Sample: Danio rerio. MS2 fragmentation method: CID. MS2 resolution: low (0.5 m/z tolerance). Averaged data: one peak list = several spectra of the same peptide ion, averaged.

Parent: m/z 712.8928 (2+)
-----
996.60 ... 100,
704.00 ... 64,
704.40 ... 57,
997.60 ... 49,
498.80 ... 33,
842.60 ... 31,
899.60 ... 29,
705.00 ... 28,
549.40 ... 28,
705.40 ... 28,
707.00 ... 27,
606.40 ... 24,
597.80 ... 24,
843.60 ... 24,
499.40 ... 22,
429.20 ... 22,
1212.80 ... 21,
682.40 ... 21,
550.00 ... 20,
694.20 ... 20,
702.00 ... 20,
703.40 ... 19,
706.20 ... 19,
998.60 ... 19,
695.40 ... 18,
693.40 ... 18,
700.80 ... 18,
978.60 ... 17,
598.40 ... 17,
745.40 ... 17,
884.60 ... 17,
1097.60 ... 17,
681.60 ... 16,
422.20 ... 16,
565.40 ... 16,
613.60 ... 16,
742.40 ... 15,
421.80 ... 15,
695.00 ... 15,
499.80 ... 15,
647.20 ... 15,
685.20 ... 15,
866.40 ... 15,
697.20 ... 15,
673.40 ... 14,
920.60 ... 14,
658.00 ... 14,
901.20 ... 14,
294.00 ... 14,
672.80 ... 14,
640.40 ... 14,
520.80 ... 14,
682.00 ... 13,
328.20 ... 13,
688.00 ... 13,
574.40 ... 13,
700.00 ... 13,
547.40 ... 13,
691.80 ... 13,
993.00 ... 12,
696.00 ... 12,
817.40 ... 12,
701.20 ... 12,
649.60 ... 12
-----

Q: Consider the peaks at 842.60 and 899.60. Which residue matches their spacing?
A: Gap: 57.00 | Match: glycine (G) | Residue mass: 57.02

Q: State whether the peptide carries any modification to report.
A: No reportable modification.

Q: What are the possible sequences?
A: VLDTPGPPGPLSFK, probability 99%

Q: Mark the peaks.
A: y(7) (745.40), y(8) (842.60), y(8)^2 (421.80), y(9) (899.60), y(10) (996.60), y(10)^2 (498.80), y(11) (1097.60), y(11)^2 (549.40), y(12) (1212.80), b(3) (328.20), b(4) (429.20), y(5)-17 (574.40), y(10)-18 (978.60), b(6)-18 (565.40), p-18^2 (704.00), y(10)+i (997.60)

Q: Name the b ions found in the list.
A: b3 and b4.

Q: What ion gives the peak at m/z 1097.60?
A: The ion at m/z 1097.60 is y(11), corresponding to the last 11 residues (TPGPPGPLSFK), charge 1+.

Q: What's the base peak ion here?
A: The signal at m/z 996.60 corresponds to y(10), namely the last 10 residues (PGPPGPLSFK), charge 1+.

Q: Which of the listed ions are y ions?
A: y7, y8, y9, y10, y11 and y12.